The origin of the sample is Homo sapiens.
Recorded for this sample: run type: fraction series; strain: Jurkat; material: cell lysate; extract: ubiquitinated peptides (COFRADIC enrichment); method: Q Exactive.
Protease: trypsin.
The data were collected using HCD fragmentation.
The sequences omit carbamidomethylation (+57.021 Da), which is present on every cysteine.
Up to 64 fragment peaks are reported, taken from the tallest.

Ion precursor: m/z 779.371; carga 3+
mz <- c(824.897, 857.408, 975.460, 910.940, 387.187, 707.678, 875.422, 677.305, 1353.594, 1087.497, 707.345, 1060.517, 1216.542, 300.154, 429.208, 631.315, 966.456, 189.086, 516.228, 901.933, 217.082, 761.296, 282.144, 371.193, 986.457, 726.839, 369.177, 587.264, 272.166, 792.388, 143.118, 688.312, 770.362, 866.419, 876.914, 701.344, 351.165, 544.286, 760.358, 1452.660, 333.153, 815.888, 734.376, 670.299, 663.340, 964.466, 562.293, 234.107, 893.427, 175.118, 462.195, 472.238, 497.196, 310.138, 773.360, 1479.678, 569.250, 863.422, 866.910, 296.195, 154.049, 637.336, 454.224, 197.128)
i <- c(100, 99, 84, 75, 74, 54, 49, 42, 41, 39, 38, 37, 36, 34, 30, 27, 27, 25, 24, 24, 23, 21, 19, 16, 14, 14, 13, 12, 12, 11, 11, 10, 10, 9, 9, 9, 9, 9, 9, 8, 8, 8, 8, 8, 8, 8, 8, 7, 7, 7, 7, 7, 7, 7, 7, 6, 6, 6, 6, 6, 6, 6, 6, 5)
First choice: SEK(+42.01)EATPVVHETEPESGSQPR (confidence 70%); (+42.01)-SEKEATPVVHETEPESGSQPR (confidence 30%)
Interpreted peaks for the leading candidate: 824.897 (y15++); 857.408 (y8); 975.460 (y18++); 910.940 (y17++); 387.187 (b3); 707.678 (y19+++ M+1); 875.422 (y16++); 677.305 (y12++); 1353.594 (y12); 1087.497 (y10); 707.345 (y19+++); 1060.517 (y19++); 1216.542 (y11); 300.154 (internal EK(+42.01)); 429.208 (y8++); 631.315 (y6); 966.456 (y18-H2O++); 189.086 (a2); 516.228 (b4); 901.933 (y17-H2O++); 217.082 (b2); 282.144 (internal EK(+42.01)-H2O); 371.193 (internal K(+42.01)EA); 986.457 (y9); 726.839 (y13++); 369.177 (b3-H2O); 587.264 (b5); 143.118 (imm(K(ac))); 688.312 (b6); 866.419 (b8-H2O); 544.286 (y5); 760.358 (y7); 1452.660 (y13); 815.888 (y15-H2O++); 670.299 (b6-H2O); 663.340 (internal PVVHET); 562.293 (internal PVVHE); 175.118 (y1); 472.238 (internal K(+42.01)EAT); 497.196 (internal HETE); 773.360 (parent-H2O+++); 1479.678 (b13); 569.250 (b5-H2O); 866.910 (y16-NH3++); 296.195 (internal PVV); 197.128 (internal PV)